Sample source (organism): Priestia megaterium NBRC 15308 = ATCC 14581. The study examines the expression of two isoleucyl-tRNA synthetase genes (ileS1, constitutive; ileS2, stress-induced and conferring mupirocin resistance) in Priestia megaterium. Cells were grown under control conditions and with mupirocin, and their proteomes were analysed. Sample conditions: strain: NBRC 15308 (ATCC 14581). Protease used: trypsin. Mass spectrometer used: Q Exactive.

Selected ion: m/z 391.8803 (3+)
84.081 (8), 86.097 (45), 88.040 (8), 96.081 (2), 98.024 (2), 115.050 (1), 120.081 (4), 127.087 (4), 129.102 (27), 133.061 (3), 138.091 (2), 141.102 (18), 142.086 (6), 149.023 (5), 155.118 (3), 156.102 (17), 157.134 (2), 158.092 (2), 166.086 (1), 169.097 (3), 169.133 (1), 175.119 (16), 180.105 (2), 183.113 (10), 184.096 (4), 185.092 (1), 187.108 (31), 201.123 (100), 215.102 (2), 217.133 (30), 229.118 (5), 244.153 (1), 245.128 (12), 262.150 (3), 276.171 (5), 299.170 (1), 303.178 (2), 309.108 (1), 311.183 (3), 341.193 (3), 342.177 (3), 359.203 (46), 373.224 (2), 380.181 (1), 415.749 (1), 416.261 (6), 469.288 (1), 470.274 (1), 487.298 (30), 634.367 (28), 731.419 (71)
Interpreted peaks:
175.12	y1
262.15	y2
359.20	y3
180.11	y3²⁺
487.30	y4
244.15	y4²⁺
634.37	y5
731.42	y6
415.75	y7²⁺
229.12	b2
158.09	y1-NH3
341.19	y3-H2O
342.18	y3-NH3
469.29	y4-H2O
470.27	y4-NH3
88.04	a1
201.12	a2
185.09	internal-PS
187.11	internal-DV-CO
215.10	internal-DV
217.13	internal-PF-CO
245.13	internal-PF
276.17	internal-FK
373.22	internal-PFK
84.08	Imm-K-NH3
86.10	Imm-L/I
120.08	Imm-F
Proposed peptides: {"DIDVPFKPSR": "99%"}
Mods: none; Molecular formula: C53H84N14O16; Precursor error: +0.1 ppm; Bonds covered: 8 of 9; Protein match: Aconitate hydratase (acnA, A0A0B6AKJ4); Position in protein: 77-86; Residues whose order the peaks leave open: D1-I2